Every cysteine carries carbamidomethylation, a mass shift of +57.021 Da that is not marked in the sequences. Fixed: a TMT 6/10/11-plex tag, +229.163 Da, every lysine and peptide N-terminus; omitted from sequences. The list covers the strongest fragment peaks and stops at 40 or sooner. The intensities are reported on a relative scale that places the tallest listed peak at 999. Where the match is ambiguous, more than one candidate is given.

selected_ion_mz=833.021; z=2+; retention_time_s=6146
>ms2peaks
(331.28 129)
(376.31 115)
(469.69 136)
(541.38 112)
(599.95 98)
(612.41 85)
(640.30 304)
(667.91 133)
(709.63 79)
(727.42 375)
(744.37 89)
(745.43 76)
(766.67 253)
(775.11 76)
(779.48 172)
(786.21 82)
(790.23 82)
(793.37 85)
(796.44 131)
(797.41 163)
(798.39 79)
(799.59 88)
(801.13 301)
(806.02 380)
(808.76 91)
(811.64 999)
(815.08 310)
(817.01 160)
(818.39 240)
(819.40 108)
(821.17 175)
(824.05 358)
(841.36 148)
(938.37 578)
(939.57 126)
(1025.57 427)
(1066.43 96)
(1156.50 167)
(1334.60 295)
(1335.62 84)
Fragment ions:
376.31	y1 +K
744.37	y5
841.36	y6 +P
938.37	y7 +P
469.69	y7^2+
1025.57	y8 +S
1334.60	y11 +PLV
667.91	y11^2+
331.28	b1 +T
541.38	b3 +PL
640.30	b4 +V
727.42	b5 +S
709.63	b5-18
612.41	a4
796.44	a6
824.05	precursor-18^2+
1335.62	y11 13C
Candidate peptides:
- TPLVSPPGPLTK 99%
Calculated mass: 1664.0278 Da | Explained intensity: 45% | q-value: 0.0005 | Source protein: WAS/WASL-interacting protein family member 3 (WIPF3, A6NGB9) | Location: 198-209 | Taxon: Homo sapiens | Order taken from the database: P2-L3, G8-T11

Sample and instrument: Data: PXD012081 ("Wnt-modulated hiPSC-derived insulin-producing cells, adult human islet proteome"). The sample derives from Homo sapiens. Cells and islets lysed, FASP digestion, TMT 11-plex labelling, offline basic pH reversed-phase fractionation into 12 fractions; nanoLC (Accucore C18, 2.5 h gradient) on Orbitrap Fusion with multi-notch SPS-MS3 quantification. Experimental condition: run type: fraction series; material: hiPSC-derived pancreatic endocrine cells and adult pancreatic islets (mixed in TMT pool); extract: basic pH reversed-phase peptide fraction. Protease used: trypsin. Setup: Orbitrap Fusion, CID. MS2 resolution: low (0.5 m/z tolerance).